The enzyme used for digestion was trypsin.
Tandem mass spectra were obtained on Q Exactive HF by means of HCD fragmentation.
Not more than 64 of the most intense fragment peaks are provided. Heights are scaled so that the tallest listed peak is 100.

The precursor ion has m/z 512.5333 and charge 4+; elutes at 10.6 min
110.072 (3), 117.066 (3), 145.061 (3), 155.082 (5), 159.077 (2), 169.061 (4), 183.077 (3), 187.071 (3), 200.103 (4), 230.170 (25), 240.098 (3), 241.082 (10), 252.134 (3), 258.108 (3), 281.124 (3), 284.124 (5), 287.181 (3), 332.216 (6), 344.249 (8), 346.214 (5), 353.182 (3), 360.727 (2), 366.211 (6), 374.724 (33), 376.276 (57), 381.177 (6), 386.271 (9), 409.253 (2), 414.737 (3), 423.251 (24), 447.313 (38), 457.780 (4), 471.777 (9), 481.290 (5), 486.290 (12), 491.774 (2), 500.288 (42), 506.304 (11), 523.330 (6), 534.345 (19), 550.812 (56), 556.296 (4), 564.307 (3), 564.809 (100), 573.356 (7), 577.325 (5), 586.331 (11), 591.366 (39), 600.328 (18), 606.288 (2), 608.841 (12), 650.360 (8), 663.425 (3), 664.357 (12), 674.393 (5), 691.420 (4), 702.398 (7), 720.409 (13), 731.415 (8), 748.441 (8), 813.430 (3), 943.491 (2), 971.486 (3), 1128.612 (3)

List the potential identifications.
(tmt)-RHPAGPPGEAQEGSAK(tmt)
Confidence: firm

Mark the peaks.
imm(H): 110.072
int GS-CO: 117.066
int GS: 145.061
int GP: 155.082
int SA: 159.077
int GE-H2O: 169.061
int GE: 187.071
int AQ: 200.103
cleaved tag: 230.170
int QE-H2O: 240.098
int GPP: 252.134
int QE: 258.108
int PGE: 284.124
y4-H2O++: 287.181
b4++: 346.214
b5-NH3++: 366.211
b5++: 374.724
y1: 376.276
int PPGE: 381.177
b1: 386.271
b6-NH3++: 414.737
b6++: 423.251
y2: 447.313
b7++: 471.777
b8-NH3++: 491.774
b8++: 500.288
b2-NH3: 506.304
b2: 523.330
y3: 534.345
b9-NH3++: 556.296
b9++: 564.809
y4-H2O: 573.356
y4: 591.366
b10++: 600.328
a4: 663.425
b11++: 664.357
b4-NH3: 674.393
b4: 691.420
y5-H2O: 702.398
y5: 720.409
b5-NH3: 731.415
b5: 748.441
b9: 1128.612